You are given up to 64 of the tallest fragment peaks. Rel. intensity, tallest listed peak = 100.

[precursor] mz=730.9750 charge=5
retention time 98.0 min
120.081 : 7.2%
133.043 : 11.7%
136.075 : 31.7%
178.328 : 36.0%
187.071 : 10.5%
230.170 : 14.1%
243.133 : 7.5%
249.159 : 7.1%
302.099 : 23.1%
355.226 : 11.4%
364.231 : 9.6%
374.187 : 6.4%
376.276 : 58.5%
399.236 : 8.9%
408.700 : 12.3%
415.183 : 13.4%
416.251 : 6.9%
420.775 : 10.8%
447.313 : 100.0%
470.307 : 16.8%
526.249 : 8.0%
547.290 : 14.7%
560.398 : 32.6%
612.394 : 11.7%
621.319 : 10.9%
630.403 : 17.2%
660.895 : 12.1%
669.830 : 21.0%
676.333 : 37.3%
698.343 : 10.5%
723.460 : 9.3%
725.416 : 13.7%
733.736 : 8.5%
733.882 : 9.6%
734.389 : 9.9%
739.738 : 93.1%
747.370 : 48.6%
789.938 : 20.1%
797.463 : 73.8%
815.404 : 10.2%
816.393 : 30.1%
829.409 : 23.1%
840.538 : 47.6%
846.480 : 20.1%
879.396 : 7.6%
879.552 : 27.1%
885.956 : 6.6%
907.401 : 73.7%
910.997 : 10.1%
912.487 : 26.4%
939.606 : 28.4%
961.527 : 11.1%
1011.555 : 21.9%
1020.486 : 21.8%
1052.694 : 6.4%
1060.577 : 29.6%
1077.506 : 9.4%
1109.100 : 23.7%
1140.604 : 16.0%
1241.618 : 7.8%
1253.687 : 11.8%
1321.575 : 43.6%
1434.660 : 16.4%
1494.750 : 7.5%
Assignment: (+229.16)-WMEAC(+57.02)LGEDLPPTTELEEGLRN(+0.98)GVYLAK(+229.16) (prob. 98%)
Mass error: -0.8 ppm
Explained intensity: 61%
Bond coverage: 21 of 27
Source protein: Ras GTPase-activating-like protein IQGAP1 (IQGAP1, P46940)
Position in protein: 53-80
Fragment annotation: 133.043 is imm. C(cam), 136.075 is imm. Y, 187.071 is int(GE), 230.170 is tag ion, 243.133 is int(EL), 302.099 is int(GED), 376.276 is y1, 415.183 is int(LGED), 416.251 is b1, 447.313 is y2, 526.249 is int(PPTTE), 547.290 is b2, 560.398 is y3, 660.895 is y10 2+, 676.333 is b3, 723.460 is y4, 725.416 is y11 2+, 739.738 is y18 3+, 747.370 is b4, 789.938 is y12 2+, 846.480 is y13 2+, 879.552 is y6, 907.401 is b5, 910.997 is y14 2+, 961.527 is y15 2+, 1020.486 is b6, 1060.577 is y17 2+, 1077.506 is b7, 1109.100 is y18 2+, 1321.575 is b9, 1434.660 is b10

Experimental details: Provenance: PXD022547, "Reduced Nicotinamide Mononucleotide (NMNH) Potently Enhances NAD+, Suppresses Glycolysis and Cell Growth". Sample origin: Homo sapiens. Sample conditions: material: cultured cells. Digestion of the proteins employed trypsin. Fragmentation: HCD; instrument: Orbitrap Fusion Lumos.